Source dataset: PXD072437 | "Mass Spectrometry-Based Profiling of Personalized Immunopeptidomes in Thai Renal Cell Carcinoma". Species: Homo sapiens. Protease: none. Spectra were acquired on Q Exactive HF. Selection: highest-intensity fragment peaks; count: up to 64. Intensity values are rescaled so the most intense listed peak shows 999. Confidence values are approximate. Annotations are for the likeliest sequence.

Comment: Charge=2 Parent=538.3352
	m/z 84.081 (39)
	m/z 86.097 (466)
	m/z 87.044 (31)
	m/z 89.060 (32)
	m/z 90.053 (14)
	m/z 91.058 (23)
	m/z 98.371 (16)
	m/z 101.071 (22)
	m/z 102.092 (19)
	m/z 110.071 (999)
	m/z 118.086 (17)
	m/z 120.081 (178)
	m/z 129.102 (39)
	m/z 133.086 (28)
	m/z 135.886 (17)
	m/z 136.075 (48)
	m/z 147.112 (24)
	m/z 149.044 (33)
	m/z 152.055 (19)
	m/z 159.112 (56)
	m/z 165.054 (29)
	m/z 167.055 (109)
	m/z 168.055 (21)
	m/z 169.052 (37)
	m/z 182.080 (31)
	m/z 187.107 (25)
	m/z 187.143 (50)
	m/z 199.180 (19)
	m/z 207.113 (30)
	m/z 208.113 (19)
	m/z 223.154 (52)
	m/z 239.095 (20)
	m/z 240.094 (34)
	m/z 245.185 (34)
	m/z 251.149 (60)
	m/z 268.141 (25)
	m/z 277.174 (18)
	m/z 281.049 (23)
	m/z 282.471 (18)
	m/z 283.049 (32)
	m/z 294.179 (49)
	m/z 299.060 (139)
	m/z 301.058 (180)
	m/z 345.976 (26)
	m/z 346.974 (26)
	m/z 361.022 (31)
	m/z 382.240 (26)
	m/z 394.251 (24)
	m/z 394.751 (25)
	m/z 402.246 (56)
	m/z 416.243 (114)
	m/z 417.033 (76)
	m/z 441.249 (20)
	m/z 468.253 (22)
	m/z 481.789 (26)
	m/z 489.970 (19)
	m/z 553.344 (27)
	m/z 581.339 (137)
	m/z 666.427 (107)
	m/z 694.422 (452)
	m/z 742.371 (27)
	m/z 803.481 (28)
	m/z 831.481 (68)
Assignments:
245.185  y2 +LI
382.240  y3 +H
268.141  b2 +(-17.03)-QR
468.253  b4 +SI
581.339  b5 +I
694.422  b6 +L
831.481  b7 +H
416.243  b7++
553.344  a5
666.427  a6
803.481  a7
223.154  int. LH-CO
251.149  int. LH
86.097  imm L/I
101.071  imm Q
110.071  imm H
Candidates:
- (-17.03)-QRSIILHLI, probable
Formula: C50H86N14O12 | Monoisotopic mass: 1074.6550 Da | Mass error: +0.8 ppm | Share of listed intensity explained: 58% | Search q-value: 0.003 | Observed mass: 1074.656 Da | Residues whose order the peaks leave open: Q1-R2, S3-I4